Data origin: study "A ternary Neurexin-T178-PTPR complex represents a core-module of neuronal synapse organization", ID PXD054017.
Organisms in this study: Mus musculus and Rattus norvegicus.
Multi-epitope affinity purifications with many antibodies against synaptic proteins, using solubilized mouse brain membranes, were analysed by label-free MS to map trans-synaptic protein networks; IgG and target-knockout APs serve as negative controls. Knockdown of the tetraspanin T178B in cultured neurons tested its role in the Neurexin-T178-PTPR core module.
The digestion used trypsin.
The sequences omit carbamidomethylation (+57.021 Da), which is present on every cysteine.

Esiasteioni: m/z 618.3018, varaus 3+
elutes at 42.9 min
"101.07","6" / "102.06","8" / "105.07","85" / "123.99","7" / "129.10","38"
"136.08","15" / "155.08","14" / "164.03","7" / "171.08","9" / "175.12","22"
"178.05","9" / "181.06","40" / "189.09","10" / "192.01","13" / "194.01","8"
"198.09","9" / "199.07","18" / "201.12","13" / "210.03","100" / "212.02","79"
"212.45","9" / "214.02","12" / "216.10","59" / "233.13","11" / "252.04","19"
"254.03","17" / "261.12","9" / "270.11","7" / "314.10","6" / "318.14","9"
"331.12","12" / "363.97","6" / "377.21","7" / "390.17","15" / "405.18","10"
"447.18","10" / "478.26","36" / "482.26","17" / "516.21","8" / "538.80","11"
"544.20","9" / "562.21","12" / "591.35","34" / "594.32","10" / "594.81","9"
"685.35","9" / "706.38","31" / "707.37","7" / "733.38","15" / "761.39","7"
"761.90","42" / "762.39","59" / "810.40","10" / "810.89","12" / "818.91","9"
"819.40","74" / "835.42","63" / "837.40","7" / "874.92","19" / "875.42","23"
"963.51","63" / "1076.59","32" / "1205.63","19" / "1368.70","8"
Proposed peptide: SQDGPYQ[+0.9840]IKEDITTTR, 99%
PTMs: deamidation on Q7; Elemental formula: C78H125N21O31; Theoretical neutral mass: 1851.8850 Da; Precursor error: -0.8 ppm; Matched intensity: 60%; Bonds covered: 13 of 15; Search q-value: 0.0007; Order not fixed by the main ion series: S1-Q2
Ions assigned: 101.07 imm(Q), 102.06 imm(E), 136.08 imm(Y), 155.08 int(GP), 175.12 y1, 198.09 b2-H2O, 199.07 b2-NH3, 216.10 b2, 233.13 int(PY-CO), 261.12 int(PY), 270.11 int(DGP), 314.10 b3-NH3, 318.14 int(GPY), 331.12 b3, 377.21 y3, 390.17 int(PYQ[+0.9840]), 447.18 int(GPYQ[+0.9840]), 478.26 y4, 482.26 y8^2, 538.80 y9^2, 591.35 y5, 594.32 y10-H2O^2, 594.81 y10-NH3^2, 706.38 y6, 733.38 y12^2, 761.90 y13^2, 762.39 y13^2 iso1, 810.40 y14-H2O^2, 810.89 y14-NH3^2, 819.40 y14^2, 835.42 y7, 874.92 y15-NH3^2, 875.42 y15-NH3^2 iso1, 963.51 y8, 1076.59 y9, 1205.63 y10, 1368.70 y11